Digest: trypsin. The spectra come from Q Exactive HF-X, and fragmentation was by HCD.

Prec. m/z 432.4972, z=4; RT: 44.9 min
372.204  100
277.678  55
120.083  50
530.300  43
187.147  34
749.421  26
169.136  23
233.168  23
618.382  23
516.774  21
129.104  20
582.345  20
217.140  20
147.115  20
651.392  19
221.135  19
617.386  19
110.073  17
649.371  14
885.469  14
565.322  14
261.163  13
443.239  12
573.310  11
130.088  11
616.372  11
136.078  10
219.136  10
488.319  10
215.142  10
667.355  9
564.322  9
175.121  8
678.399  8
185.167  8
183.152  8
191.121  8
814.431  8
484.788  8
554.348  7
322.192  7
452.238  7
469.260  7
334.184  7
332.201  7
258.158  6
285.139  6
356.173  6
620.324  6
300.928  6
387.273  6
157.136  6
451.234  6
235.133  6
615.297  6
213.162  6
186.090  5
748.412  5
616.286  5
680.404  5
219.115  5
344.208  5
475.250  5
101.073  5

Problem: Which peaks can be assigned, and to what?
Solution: 147.115: y1 +K; 530.300: y5; 667.355: y6 +H; 334.184: y6(2+); 814.431: y7 +F; 885.469: y8 +A; 443.239: y8(2+); 516.774: y9(2+) +F; 573.310: y10(2+) +I; 258.158: b2 +TR; 372.204: b3 +N; 469.260: b4 +P; 235.133: b4(2+); 582.345: b5 +I; 129.104: y1-H2O; 130.088: y1-NH3; 565.322: b5-NH3; 678.399: b6-NH3; 344.208: a3; 554.348: a5; 191.121: internal FA-CO; 219.115: internal FA; 233.168: internal IF-CO; 261.163: internal IF; 285.139: internal FH; 332.201: internal IFA; 101.073: imm(Q); 110.073: imm(H); 120.083: imm(F)

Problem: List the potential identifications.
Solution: TRNPIIFAFHPSAQK (0.99)

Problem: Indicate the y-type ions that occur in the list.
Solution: y1, y5, y6, y7, y8, y9 and y10.

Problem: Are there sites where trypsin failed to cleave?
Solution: 1 (after R2).

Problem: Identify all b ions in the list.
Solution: b2, b3, b4 and b5.

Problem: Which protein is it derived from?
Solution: Aldehyde-alcohol dehydrogenase (CKN69_12380, A0A2R8A1J6, Carnobacterium divergens), residues 141 to 155; number of other genes with the same peptide: 1.